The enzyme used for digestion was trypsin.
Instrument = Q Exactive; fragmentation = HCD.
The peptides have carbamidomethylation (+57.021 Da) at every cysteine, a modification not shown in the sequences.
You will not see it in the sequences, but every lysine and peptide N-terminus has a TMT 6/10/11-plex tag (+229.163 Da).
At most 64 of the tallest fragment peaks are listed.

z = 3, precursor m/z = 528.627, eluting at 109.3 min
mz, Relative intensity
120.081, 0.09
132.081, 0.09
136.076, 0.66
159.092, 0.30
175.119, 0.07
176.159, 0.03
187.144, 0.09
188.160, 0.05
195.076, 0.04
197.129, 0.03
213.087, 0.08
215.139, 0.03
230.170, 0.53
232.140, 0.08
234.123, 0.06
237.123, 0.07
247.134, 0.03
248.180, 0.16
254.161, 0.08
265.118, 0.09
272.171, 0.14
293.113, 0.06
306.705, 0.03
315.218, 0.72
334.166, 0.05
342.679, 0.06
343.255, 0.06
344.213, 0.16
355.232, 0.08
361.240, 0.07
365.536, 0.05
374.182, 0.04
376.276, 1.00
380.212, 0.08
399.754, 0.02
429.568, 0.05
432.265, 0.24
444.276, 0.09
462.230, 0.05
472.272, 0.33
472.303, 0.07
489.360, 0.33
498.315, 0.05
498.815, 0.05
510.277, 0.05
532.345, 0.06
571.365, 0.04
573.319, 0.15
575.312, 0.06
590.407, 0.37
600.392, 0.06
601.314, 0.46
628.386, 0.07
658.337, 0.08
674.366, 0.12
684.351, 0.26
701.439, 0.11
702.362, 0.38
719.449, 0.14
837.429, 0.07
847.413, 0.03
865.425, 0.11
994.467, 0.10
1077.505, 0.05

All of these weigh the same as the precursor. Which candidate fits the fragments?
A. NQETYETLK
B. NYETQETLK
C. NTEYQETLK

NQETYETLK, candidate A.

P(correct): 99%
Fragment matches: y1 at 376.276, immonium Y at 136.076, whole tag at 230.170, b3 at 601.314, b4 at 702.362, y3 at 590.407, y2 at 489.360, b2 at 472.272, b4-18 at 684.351, b1 at 344.213, a3 at 573.319, y4 at 719.449, a4 at 674.366, y4-18 at 701.439, b5 at 865.425, b6 at 994.467, internal TY at 265.118, internal TL-28 at 187.144, a2 at 444.276, a5 at 837.429, internal TY-28 at 237.123, internal YE at 293.113, b7-18 at 1077.505, b5-18 at 847.413, internal TL at 215.139, internal TL-18 at 197.129